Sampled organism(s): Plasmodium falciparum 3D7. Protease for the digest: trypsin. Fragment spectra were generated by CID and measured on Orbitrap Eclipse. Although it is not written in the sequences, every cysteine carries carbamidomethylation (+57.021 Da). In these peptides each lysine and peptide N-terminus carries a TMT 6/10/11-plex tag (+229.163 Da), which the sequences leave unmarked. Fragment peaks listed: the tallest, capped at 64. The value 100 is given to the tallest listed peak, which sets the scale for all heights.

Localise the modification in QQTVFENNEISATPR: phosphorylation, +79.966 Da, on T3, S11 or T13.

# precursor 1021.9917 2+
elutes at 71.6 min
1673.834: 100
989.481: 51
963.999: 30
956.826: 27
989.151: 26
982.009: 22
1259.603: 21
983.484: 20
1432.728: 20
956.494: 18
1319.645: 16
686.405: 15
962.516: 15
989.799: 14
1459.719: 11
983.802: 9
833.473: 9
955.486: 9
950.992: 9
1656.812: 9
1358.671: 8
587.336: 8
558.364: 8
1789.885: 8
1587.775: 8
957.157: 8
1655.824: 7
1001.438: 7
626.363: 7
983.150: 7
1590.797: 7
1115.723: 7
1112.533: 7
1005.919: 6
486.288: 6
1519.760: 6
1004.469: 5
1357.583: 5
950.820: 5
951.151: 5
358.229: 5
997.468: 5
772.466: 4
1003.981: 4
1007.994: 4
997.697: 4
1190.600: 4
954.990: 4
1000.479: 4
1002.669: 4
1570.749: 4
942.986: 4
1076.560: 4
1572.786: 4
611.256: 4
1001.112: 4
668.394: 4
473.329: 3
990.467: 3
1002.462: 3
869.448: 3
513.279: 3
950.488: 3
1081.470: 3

Answer: T13 (QQTVFENNEISAT[+79.9663]PR). Modification at T13 explains b11 at 1519.760 and b12 at 1590.797; modification at S11 does not. ion(s): b4 at 686.405, b9 at 1319.645 and b10 at 1432.728 | fits: T13 | does not fit: T3.

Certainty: 0.99
Peak identities:
* 1673.834 = b13-H3PO4
* 1259.603 = y11-H3PO4
* 983.484 = y9-H3PO4
* 1432.728 = b10
* 1319.645 = b9
* 686.405 = b4
* 962.516 = b6
* 1459.719 = y13-H3PO4
* 833.473 = b5
* 1358.671 = y12-H3PO4
* 587.336 = b3
* 1587.775 = y14-H3PO4
* 626.363 = y6-H3PO4
* 1590.797 = b12
* 1112.533 = y10-H3PO4
* 486.288 = b2
* 1519.760 = b11
* 1357.583 = y11
* 358.229 = b1
* 1190.600 = b8
* 1076.560 = b7
* 1572.786 = b12-H2O
* 611.256 = y5
* 668.394 = b4-H2O
* 869.448 = y8-H3PO4
* 513.279 = y5-H3PO4
* 1081.470 = y9